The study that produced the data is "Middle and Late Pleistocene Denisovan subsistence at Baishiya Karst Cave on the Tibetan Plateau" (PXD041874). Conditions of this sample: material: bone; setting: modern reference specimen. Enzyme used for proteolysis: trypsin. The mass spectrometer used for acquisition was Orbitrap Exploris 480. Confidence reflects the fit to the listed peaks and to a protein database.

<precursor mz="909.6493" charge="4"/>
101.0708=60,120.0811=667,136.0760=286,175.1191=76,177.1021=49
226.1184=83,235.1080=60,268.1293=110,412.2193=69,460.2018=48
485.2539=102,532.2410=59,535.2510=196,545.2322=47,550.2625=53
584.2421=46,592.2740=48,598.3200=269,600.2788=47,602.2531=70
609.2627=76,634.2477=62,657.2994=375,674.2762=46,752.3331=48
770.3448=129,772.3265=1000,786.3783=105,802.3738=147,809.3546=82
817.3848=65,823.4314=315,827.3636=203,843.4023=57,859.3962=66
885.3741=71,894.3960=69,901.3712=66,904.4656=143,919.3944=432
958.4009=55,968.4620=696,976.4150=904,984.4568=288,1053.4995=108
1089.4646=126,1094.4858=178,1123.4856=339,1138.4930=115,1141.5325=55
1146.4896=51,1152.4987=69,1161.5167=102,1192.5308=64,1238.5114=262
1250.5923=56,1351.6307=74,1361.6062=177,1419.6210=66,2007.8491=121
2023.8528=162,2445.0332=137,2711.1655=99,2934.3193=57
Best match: GSQGSQGPAGPP(+15.99)GPP(+15.99)GPP(+15.99)GPPGPSGGGYDFGFDGDFYR - 0.15; alternatively GSQGSQGPAGPP(+15.99)GPP(+15.99)GPPGPP(+15.99)GPSGGGYDFGFDGDFYR - 0.15
Same sequence; the site is what is uncertain.
Assigned peaks (top candidate):
- y6, 772.3265
- y8, 976.4150
- F immonium, 120.0811
- y7, 919.3944
- y5, 657.2994
- y9, 1123.4856
- Y immonium, 136.0760
- y10, 1238.5114
- b10, 827.3636
- internal PP(+15.99)GPP(+15.99)G, 535.2510
- b13, 1094.4858
- b16, 1361.6062
- y24, 2445.0332
- b9, 770.3448
- y21 2+, 1089.4646
- y19, 2007.8491
- internal GPP(+15.99), 268.1293
- y3, 485.2539
- internal GPA, 226.1184
- b10-H2O, 809.3546
- y1, 175.1191
- b7, 602.2531
- Q immonium, 101.0708
- y8-H2O, 958.4009
- y7 2+, 460.2018
- b9-H2O, 752.3331
- b6, 545.2322
- y4, 600.2788
- b7-H2O, 584.2421